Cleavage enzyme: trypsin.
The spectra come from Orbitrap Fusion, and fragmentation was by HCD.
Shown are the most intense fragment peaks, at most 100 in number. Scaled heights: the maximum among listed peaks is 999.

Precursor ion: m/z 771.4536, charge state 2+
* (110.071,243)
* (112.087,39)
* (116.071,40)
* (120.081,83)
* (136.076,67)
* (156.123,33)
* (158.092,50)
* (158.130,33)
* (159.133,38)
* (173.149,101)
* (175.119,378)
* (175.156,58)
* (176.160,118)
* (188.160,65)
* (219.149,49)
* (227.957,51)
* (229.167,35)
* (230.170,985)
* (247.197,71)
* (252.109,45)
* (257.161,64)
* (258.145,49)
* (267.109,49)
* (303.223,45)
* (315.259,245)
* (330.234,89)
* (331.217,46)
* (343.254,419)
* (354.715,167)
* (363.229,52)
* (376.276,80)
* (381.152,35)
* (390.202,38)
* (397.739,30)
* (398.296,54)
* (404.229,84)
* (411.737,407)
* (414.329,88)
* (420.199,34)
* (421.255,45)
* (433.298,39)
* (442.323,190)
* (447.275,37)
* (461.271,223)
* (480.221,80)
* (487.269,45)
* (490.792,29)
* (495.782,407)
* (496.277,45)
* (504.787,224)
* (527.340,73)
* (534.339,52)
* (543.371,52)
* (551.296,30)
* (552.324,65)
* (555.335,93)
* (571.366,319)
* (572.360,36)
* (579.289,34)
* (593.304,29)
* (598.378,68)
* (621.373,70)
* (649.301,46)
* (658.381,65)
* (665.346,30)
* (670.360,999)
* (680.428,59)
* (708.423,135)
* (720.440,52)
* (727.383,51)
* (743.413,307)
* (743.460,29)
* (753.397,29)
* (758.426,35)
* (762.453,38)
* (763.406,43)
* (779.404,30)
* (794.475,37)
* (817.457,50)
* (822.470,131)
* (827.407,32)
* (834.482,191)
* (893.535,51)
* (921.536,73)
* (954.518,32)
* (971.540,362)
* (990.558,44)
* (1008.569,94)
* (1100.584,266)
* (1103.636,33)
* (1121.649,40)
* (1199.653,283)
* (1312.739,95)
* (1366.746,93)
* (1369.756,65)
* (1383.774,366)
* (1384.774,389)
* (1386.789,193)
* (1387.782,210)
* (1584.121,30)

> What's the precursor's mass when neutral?
Neutral mass = 2 × (m/z − 1.00728) = 1540.893 Da.

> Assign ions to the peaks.
175.119  y1+
421.255  y3+
534.339  y4+
621.373  y5+
720.440  y6+
834.482  y7+
971.540  y8+
1100.584  y9+
1199.653  y10+
343.254  b1+
442.323  b2+
571.366  b3+
708.423  b4+
822.470  b5+
411.737  b5++
921.536  b6+
461.271  b6++
1008.569  b7+
504.787  b7++
1121.649  b8+
158.092  y1-NH3+
257.161  y2-NH3+
404.229  y3-NH3+
817.457  y7-NH3+
954.518  y8-NH3+
990.558  b7-H2O+
495.782  b7-H2O++
496.277  b7-NH3++
1103.636  b8-H2O+
552.324  b8-H2O++
315.259  a1+
414.329  a2+
543.371  a3+
680.428  a4+
794.475  a5+
893.535  a6+
762.453  precursor-H2O++
252.109  int(HN)
267.109  int(EH)
381.152  int(EHN)
480.221  int(VEHN)
110.071  H immonium
112.087  R-NH3 immonium
120.081  F immonium
230.170  cleaved tag

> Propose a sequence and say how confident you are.
[+229.1629]-LVEHNVSIFVR
Reliability: 0.99